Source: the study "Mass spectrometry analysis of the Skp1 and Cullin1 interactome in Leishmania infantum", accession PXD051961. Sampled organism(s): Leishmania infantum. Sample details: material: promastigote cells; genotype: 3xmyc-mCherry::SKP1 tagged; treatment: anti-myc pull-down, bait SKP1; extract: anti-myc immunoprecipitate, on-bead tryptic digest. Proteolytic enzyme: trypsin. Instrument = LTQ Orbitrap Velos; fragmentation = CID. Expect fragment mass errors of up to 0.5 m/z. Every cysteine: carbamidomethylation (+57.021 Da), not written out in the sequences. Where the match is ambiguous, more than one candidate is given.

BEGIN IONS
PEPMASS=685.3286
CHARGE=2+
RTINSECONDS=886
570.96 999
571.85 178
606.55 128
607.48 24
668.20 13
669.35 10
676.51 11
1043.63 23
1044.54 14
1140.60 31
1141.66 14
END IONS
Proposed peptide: SAAPPPEWTGSGGR
ID confidence: tentative, 60%
Alternative assignments: something else - tentative, 40%
Precursor neutral mass: 1368.643 Da
Assigned peaks:
1043.63: y(10)+
1140.60: y(11)+ +P
570.96: y(11)++
606.55: y(12)++ +A
1044.54: y(10)+ M+1
1141.66: y(11)+ M+1